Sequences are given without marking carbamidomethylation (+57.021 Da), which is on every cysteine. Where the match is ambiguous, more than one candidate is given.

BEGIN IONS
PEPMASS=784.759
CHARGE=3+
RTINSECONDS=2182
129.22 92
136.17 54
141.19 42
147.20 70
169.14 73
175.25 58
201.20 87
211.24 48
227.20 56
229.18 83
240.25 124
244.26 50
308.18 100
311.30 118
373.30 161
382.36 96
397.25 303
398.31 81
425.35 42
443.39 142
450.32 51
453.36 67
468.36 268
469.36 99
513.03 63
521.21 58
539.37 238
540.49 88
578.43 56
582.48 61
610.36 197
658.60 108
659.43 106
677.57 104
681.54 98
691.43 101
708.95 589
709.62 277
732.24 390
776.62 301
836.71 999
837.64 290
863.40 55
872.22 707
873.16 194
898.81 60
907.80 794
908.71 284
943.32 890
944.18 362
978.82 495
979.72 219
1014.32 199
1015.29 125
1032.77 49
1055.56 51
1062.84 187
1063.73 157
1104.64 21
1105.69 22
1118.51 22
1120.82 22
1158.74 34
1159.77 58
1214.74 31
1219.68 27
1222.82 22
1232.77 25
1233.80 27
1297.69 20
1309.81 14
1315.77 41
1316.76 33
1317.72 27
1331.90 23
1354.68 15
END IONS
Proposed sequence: (+26.02)-DSPAAAAAPDGATATKPKPPPIGPK
Probability: 35%
Neutral mass: 2351.255 Da
Peaks accounted for: y1-H2O = 129.22, y1 = 147.20, a2 = 201.20, b2-H2O = 211.24, y2-NH3 = 227.20, b2 = 229.18, y2 = 244.26, b3-H2O = 308.18, b4 = 397.25, b4 13C = 398.31, b5-H2O = 450.32, b5 = 468.36, b5 13C = 469.36, b6 = 539.37, b6 13C = 540.49, b7 = 610.36, b8 = 681.54, y23(3+) = 708.95, y17(2+) = 836.71, y18(2+) = 872.22, y19(2+) = 907.80, y20(2+) = 943.32, y21(2+) = 978.82, y22(2+) = 1014.32, y23(2+) = 1062.84, b13-H2O = 1104.64, y11 = 1159.77, y13 = 1331.90

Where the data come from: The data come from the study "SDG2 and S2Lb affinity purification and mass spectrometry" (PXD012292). Species sampled: Arabidopsis thaliana. Recorded for this sample: material: seedlings; time: 10 days old. The proteins were cleaved with trypsin. Acquired on Orbitrap Fusion. Fragment m/z values are accurate only to about 0.5.